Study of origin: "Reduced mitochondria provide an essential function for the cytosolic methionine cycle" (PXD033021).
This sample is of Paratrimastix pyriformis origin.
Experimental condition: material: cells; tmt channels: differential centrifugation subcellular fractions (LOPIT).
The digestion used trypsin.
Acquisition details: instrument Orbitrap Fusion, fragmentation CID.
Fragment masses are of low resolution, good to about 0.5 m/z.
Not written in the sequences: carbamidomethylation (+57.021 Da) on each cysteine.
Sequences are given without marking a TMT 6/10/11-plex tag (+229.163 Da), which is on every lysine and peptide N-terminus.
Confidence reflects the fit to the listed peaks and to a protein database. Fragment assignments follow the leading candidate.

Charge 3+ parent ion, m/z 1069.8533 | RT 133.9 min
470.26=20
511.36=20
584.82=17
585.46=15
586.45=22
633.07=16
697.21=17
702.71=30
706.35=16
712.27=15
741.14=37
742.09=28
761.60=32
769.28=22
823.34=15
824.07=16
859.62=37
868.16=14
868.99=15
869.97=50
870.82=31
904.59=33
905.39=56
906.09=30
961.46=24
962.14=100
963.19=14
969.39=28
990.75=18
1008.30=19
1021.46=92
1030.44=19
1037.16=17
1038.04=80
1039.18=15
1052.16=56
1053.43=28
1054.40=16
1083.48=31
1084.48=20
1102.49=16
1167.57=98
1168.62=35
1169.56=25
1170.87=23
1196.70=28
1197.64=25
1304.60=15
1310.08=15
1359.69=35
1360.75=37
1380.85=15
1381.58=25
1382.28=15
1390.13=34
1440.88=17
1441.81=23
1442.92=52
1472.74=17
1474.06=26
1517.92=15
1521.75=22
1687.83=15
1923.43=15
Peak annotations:
  511.36 y4
  761.60 b12^2
  769.28 y6
  823.34 b5
  859.62 b14-18^2
  969.39 y8
  1021.46 y18^2
  1083.48 y9
  1084.48 y9 iso1
  1167.57 b8
  1168.62 b8 iso1
  1196.70 y10
  1197.64 y10 iso1
  1359.69 y11
  1472.74 y12
  1521.75 b12
Candidates, best first: {"GLEYMNDDPSAVDVLYLNVTEEHQAR": "fairly high, 90%"}
Mods: only the fixed ones; Formula: C136[13C]4H216N35[15N]O48S; Theoretical neutral mass: 3206.5393 Da; Mass error: -0.4 ppm; Matched intensity: 31%; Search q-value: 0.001; Taxon: Paratrimastix pyriformis